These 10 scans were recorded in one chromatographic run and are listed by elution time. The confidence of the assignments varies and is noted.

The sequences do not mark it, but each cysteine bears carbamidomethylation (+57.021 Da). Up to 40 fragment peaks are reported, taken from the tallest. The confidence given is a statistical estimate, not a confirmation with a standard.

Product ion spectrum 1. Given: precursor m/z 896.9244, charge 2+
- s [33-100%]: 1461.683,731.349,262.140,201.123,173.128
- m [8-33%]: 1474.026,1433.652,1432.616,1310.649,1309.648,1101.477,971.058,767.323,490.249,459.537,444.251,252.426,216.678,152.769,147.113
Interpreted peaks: y12 at 1461.683, y12(2+) at 731.349, b2 at 201.123, y2 at 262.140, a2 at 173.128, y1 at 147.113, y4 at 490.249
Peptide matches:
1. SIMPEERPSFEEVDK: 0.90
Modified residues: none | Taxon: Bdellovibrio bacteriovorus

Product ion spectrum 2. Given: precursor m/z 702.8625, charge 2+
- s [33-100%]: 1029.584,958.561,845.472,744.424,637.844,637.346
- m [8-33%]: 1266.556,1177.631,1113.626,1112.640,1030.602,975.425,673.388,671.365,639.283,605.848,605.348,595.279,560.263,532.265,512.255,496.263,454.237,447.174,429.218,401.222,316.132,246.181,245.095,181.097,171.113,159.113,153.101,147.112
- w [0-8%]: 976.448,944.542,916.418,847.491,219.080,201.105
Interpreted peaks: y8 at 845.472, y10 at 1029.584, y7 at 744.424, y9 at 958.561, y1 at 147.112, b2 at 245.095, b4 at 447.174, b2-CH4SO at 181.097, b9 at 975.425, internal-AV at 171.113, y6 at 673.388, y2 at 246.181
Peptide matches:
1. M[Oxidation]PMAITAENLAVK: 0.55
2. MPM[Oxidation]AITAENLAVK: 0.45
The fragments leave the site open.
Taxon: Bdellovibrio bacteriovorus

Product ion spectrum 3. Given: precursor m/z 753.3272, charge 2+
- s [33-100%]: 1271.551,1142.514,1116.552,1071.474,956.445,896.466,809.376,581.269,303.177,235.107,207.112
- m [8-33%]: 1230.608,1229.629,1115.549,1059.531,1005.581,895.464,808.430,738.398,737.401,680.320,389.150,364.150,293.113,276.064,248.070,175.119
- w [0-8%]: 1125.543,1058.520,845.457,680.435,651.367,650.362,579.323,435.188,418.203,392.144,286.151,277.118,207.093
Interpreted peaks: a2 at 207.112, y2 at 303.177, b2 at 235.107, y9 at 1142.514, y7 at 956.445, y8 at 1071.474, y6 at 809.376, y10 at 1271.551, y4 at 581.269, y1 at 175.119, b3 at 364.150, internal-YE at 293.113, y2-NH3 at 286.151, internal-DFE at 392.144, b4 at 435.188, y3 at 418.203, internal-FE at 277.118
Peptide matches:
1. AYEADFEVYDQR: 0.90
Modified residues: none | Taxon: Bdellovibrio bacteriovorus

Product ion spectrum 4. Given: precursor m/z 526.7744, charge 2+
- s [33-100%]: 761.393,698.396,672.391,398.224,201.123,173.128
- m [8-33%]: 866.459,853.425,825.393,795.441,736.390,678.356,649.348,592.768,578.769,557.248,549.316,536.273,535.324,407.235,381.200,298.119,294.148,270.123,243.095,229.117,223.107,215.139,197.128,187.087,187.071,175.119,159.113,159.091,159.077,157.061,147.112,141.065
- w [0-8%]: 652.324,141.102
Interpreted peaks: y2-NH3 at 201.123, y7(2+) at 398.224, y6 at 698.396, b2 at 187.071, y1 at 147.112, y7 at 795.441, y5 at 535.324, a2 at 159.077
Peptide matches:
1. ADAPYGLFAK: 0.99
Modified residues: none | Taxon: Bdellovibrio bacteriovorus

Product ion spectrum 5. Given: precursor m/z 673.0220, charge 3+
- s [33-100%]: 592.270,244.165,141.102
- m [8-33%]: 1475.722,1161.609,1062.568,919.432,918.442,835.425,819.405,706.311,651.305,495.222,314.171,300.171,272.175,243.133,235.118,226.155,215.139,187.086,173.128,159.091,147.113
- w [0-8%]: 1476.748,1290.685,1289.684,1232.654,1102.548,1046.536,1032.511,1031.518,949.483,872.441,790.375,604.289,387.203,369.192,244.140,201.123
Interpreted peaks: y2 at 244.165, internal-PHEID at 592.270, a2 at 272.175, immonium W at 159.091, b2 at 300.171, y7 at 835.425, internal-EI at 243.133, y1 at 147.113, internal-HEID at 495.222, y9 at 1062.568, internal-EI-CO at 215.139, y10 at 1161.609, y2-H2O at 226.155, internal-PH at 235.118, internal-SL-CO at 173.128, internal-SL at 201.123, y8 at 949.483, b3-H2O at 369.192, y11 at 1232.654, b3 at 387.203, y12 isotope at 1290.685, y12 at 1289.684
Peptide matches:
1. IWSLNNGAVLNPHEIDPK: 0.99
Modified residues: none | Taxon: Bdellovibrio bacteriovorus

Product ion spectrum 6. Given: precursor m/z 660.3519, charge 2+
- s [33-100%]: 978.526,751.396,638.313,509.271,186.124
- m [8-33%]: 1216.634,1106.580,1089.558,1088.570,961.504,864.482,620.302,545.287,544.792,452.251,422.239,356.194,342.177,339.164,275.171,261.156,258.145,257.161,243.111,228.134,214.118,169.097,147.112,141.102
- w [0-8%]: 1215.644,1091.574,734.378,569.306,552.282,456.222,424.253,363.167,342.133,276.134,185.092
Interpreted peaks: a2 at 186.124, y6 at 751.396, y4 at 509.271, y8 at 978.526, y5 at 638.313, y9 at 1106.580, b2 at 214.118, y9-NH3 at 1089.558, y7 at 864.482, b3 at 342.177, y1 at 147.112, y3 at 422.239, y9-NH3(2+) at 545.287, y9-H2O(2+) at 544.792, y2-NH3 at 258.145, internal-VQ at 228.134, y5-H2O at 620.302, y2 at 275.171, internal-QNL at 356.194, y2-H2O at 257.161, y8-NH3 at 961.504, y9-H2O at 1088.570, internal-FQ at 276.134, b5 at 569.306, b5-NH3 at 552.282, b4 at 456.222, internal-SFQ at 363.167
Peptide matches:
1. NVQNLLESFQK: 0.99
Modified residues: none | Taxon: Bdellovibrio bacteriovorus

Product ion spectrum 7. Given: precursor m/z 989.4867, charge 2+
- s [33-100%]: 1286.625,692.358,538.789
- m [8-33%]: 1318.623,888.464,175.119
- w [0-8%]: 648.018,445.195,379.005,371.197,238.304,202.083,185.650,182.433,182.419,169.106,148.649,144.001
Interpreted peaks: y5 at 692.358, b12 at 1286.625, y8(2+) at 538.789, y15(2+) at 888.464, y11-NH3 at 1318.623, y1 at 175.119, b4 at 445.195
Peptide matches:
1. SDIEVVSGDIRDPFLCR: 0.90
Modified residues: only the fixed ones | Taxon: Bdellovibrio bacteriovorus

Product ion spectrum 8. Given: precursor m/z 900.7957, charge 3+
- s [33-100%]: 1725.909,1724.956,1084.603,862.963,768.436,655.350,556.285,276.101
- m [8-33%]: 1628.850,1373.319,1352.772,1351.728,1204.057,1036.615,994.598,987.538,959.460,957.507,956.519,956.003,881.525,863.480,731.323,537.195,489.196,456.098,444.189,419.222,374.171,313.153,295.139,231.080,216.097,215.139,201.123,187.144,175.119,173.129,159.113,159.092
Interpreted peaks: b3 at 276.101, y5 at 556.285, y7 at 768.436, y15(2+) at 862.963, y6 at 655.350, internal-TN at 216.097, y16(2+) at 956.003, y8 at 881.525, internal-PFED at 489.196, y9 at 994.598, y4 at 419.222, internal-PFEDLE at 731.323, internal-IS at 201.123, internal-PFE at 374.171, immonium W at 159.092, internal-IS-CO at 173.129
Peptide matches:
1. SGMISVTNWPFEDLELLLVHTGNK: 0.90
Modified residues: none | Taxon: Bdellovibrio bacteriovorus

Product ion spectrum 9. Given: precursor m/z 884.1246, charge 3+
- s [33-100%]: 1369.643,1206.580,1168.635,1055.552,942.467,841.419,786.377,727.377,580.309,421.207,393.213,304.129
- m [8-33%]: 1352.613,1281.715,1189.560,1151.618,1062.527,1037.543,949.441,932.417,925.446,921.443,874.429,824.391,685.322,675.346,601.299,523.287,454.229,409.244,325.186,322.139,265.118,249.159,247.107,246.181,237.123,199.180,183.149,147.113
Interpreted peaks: y8 at 942.467, y10 at 1168.635, y9 at 1055.552, a4 at 393.213, b11 at 1206.580, y7 at 841.419, b3-H2O at 304.129, y6 at 727.377, b4 at 421.207, y5 at 580.309, b12 at 1369.643, internal-PLNE at 454.229, b3 at 322.139, b2 at 265.118, internal-PLN at 325.186, b2-H2O at 247.107, a2 at 237.123, y11 at 1281.715, y1 at 147.113, internal-PLNEF at 601.299, y10-NH3 at 1151.618, y2 at 246.181, y8-NH3 at 925.446, b12-NH3 at 1352.613, y3 at 409.244, y7-NH3 at 824.391, y4 at 523.287, b11-NH3 at 1189.560, b8 at 874.429, y9-H2O at 1037.543
Peptide matches:
1. YTGVPLNEFGQYILLTNFGNYVK: 0.99
Modified residues: none

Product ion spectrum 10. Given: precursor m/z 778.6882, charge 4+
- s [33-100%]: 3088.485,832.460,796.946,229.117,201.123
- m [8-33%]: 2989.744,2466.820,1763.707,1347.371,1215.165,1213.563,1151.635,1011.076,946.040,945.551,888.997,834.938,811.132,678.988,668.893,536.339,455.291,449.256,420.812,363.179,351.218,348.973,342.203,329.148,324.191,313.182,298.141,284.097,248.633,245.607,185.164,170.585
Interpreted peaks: y15(2+) at 832.460, b2 at 229.117, a2 at 201.123, y14(2+) at 796.946, y16(2+) at 888.997, y22(2+) at 1215.165, y10 at 1151.635, y17(2+) at 945.551, b4 at 455.291, b3 at 342.203, b5-H2O at 536.339, b3-H2O at 324.191, internal-AQE at 329.148, internal-PEA at 298.141
Peptide matches:
1. EVLIVEPEALELLAQEALSDVSHLLRPK: 0.90
Modified residues: none | Taxon: Bdellovibrio bacteriovorus

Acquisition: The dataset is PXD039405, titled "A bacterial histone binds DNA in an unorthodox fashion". Sample details: organism: Bdellovibrio bacteriovorus; material: cells; extract: whole cell extract; method: Q Exactive, HCD, 120 min gradient. The sample was digested using trypsin. The data were collected using HCD fragmentation.